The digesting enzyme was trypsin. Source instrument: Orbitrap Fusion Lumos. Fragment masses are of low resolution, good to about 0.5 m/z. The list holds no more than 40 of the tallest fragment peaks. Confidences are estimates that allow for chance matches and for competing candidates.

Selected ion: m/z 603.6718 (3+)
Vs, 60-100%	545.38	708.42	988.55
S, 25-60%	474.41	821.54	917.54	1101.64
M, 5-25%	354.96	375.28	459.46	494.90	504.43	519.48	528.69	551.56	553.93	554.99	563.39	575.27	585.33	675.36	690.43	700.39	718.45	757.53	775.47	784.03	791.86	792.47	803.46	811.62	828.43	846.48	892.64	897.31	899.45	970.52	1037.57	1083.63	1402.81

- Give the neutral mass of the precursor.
  The calculation (m/z − 1.00728) × 3 returns 1807.994 Da.

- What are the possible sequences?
  ELAPHAVGAAALYAVVTR
Certainty: almost certain

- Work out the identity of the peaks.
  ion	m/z
y3	375.28
y4	474.41
y5	545.38
y6	708.42
y6²⁺	354.96
y7	821.54
y8	892.64
y16²⁺	784.03
b7	718.45
b8	775.47
b9	846.48
b10	917.54
b10²⁺	459.46
b11	988.55
b11²⁺	494.90
b12	1101.64
b12²⁺	551.56
y7-H2O	803.46
b8-H2O	757.53
b9-H2O	828.43
b10-H2O	899.45
b11-H2O	970.52
b12-H2O	1083.63
y17-H2O³⁺ or y17-NH3³⁺	554.99
b7-H2O or y14²⁺	700.39